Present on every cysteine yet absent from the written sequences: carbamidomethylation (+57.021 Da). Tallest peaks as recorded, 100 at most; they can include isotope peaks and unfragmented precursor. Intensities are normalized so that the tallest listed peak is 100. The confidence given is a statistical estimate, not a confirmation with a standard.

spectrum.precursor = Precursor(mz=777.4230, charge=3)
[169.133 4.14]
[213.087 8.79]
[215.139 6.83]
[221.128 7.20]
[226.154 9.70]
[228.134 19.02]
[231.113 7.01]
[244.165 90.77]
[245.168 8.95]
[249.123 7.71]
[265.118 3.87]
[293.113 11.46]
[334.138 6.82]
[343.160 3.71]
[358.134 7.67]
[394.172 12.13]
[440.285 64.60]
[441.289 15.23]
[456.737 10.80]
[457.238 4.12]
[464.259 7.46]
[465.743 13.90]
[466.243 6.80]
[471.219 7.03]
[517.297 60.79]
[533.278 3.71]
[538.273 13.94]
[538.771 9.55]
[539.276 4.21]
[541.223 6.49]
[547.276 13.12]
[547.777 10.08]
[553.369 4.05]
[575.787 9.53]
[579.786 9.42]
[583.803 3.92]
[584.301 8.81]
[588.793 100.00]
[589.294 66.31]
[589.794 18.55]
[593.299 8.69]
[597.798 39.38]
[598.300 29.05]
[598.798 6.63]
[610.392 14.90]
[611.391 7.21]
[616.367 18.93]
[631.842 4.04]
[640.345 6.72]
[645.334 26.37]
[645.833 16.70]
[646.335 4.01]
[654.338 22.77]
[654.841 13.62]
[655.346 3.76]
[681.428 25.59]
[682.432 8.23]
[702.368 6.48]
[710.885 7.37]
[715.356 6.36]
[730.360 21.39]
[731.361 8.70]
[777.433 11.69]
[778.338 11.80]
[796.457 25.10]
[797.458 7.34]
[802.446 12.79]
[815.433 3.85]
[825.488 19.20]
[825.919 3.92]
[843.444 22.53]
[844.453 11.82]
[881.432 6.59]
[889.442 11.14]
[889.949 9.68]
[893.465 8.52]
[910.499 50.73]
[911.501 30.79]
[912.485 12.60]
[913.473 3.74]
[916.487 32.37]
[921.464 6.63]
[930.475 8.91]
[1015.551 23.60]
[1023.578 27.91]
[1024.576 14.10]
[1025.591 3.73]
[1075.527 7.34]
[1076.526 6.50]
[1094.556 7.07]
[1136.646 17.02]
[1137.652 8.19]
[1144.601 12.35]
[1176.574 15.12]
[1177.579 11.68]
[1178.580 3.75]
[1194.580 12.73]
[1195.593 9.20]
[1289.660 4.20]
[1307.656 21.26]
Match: LNVHEHISYTLLNDAGIPVPK
Confidence: 0.99
PTMs: none
Formula: C106H168N28O31
Calculated mass: 2329.2430 Da
Mass error: +1.8 ppm
From protein: Succinate--CoA ligase [ADP-forming] subunit beta, mitochondrial (NEZAVI_LOCUS10557, A0A9P0HGM9)
Residues: 40-60
Organism: Nezara viridula
Neutral mass: 2329.247 Da
Ions assigned: b10-H2O++ = 588.793 | y2+ = 244.165 | b10-H2O++ 13C = 589.294 | y4+ = 440.285 | y9+ = 910.499 | b10++ = 597.798 | y9+ 13C = 911.501 | b10++ 13C = 598.300 | y10+ = 1023.578 | b11-H2O++ = 645.334 | y7+ = 681.428 | y8+ = 796.457 | b11++ = 654.338 | b7+ = 843.444 | b6+ = 730.360 | b11+ = 1307.656 | b2+ = 228.134 | b10-H2O++ 13C2 = 589.794 | b11-H2O++ 13C = 645.833 | y4+ 13C = 441.289 | b10-H2O+ = 1176.574 | y6+ = 610.392 | y10+ 13C = 1024.576 | b9-H2O++ = 538.273 | b8++ = 465.743 | b11++ 13C = 654.841 | b9++ = 547.276 | b10+ = 1194.580 | b7+ 13C = 844.453 | b10-H2O+ 13C = 1177.579 | b16++ = 889.442 | b8-H2O++ = 456.737 | b9++ 13C = 547.777 | y2-H2O+ = 226.154 | b16++ 13C = 889.949 | b9-H2O++ 13C = 538.771 | b10+ 13C = 1195.593 | y2+ 13C = 245.168 | b8+ = 930.475 | b6+ 13C = 731.361 | b5+ = 593.299 | y9-NH3+ = 893.465 | y7+ 13C = 682.432 | internal NDAG = 358.134 | b4+ = 464.259 | b12++ = 710.885 | b9-H2O+ = 1075.527 | y8+ 13C = 797.458 | y6+ 13C = 611.391 | internal TL = 215.139 | b8++ 13C = 466.243 | b10++ 13C2 = 598.798 | b9-H2O+ 13C = 1076.526 | b12-NH3++ = 702.368 | b9-H2O++ 13C2 = 539.276 | b11-H2O+ = 1289.660 | b8-H2O++ 13C = 457.238 | y5+ = 553.369 | b11-H2O++ 13C2 = 646.335 | internal YT = 265.118 | b11++ 13C2 = 655.346 | b10-H2O+ 13C2 = 1178.580 | internal LND = 343.160

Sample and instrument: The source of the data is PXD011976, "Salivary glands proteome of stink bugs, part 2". The sample was obtained from Nezara viridula. Conditions of this sample: material: salivary glands; sex and stage: mature female; extract: soluble protein extract, trypsin digest. The proteins were cleaved with trypsin. Analysis was carried out on Q Exactive Plus.